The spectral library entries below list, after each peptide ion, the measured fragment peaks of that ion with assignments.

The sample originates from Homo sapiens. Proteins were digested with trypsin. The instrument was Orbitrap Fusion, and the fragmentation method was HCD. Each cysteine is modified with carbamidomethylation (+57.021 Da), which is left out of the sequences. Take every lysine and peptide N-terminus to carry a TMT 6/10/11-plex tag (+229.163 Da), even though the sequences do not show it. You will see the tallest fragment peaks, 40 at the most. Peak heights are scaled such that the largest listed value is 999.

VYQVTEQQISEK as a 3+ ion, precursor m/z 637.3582
146.092 77
188.159 74
226.264 188
230.169 917 tag ion
231.097 90 internal TE
240.097 217
257.123 82 internal QQ
310.683 70
329.237 159 b1
349.242 108
376.275 492 y1
377.233 122
401.737 118
410.740 94
464.270 92
487.311 69 y2-H2O
492.302 254 b2
504.332 99
505.319 281 y2
509.326 108
521.289 71
592.350 999 y3
605.379 77
620.360 714 b3
668.358 83
691.427 84
705.435 372 y4
719.428 468 b4
802.464 106 b5-H2O
809.469 78
816.473 72 y5-NH3
820.470 225 b5
896.512 193
897.486 131
949.519 200 b6
1043.587 113
1077.570 105 b7
1099.595 70
1114.593 122
1115.608 425
Confidence in the match: confident

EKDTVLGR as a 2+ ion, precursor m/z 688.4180
155.126 55
158.135 61
173.149 58
175.118 242 y1
175.156 60
176.160 67
186.153 49
188.159 67
226.271 135
230.170 999 tag ion
248.180 187
317.202 83
376.275 231
416.249 52
417.262 42
445.261 79
516.308 73 b5++
545.340 204 y5
548.361 42
572.850 45 b6++
587.425 73
601.351 63
610.368 71
654.916 43
658.393 48
660.364 63 y6
661.338 60
664.709 61
666.414 68
679.410 72 parent-H2O++
679.903 196 parent-NH3++
789.503 74
831.499 135 b3
931.518 106
1200.679 70
1201.673 115
1204.670 44
1217.745 256
1218.762 592
1221.741 330
Confidence in the match: confident

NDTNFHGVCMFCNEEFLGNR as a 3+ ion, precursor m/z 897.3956
120.080 632 immonium F
133.043 156 immonium C(cam)
175.118 205 y1
195.087 151 internal HG
230.170 265 tag ion
317.126 83 internal GVC
346.183 146 y3
377.238 97
457.222 89
459.240 243 b2
465.733 254
479.731 372 b6++
508.242 833 b7++
543.778 179
557.776 193 b8++
560.284 136 b3
592.288 185
606.334 199 y5
623.793 122
637.791 226 b9++
646.332 103 a4
674.329 921 b4
735.377 143 y6
793.403 504 a5
797.902 324
821.397 999 b5
827.428 108
832.413 87
841.421 262
864.421 88 y7
883.963 266
958.456 104 b6
978.460 147 y8
1122.507 105
1138.489 242 y9
1285.559 283 y10
1416.602 182 y11
1576.632 250 y12
1732.728 227 y14
1733.708 196
Confidence in the match: confident

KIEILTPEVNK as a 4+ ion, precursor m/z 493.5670
120.081 103
136.075 150
175.118 93
199.107 204 internal TP
226.255 149
226.286 114
227.102 286 internal PE
230.170 401 tag ion
248.181 119
318.123 67
350.759 75 b2++
376.275 559 y1
401.282 117
414.780 67
415.280 999 b3++
457.825 224
465.788 61
471.324 90
471.823 720 b4++
473.317 104
489.355 57
490.317 783 y2
501.287 72
514.368 198
528.364 738 b5++
556.877 307
564.890 97
569.882 404 b6-H2O++
578.888 521 b6++
589.387 302 y3
677.936 65
691.939 102 b8++
700.417 102 y4-H2O
713.885 55
714.383 72
718.425 77 y4
815.482 59 y5
829.547 72 b3
942.638 80 b4
1055.726 59 b5
Confidence in the match: confident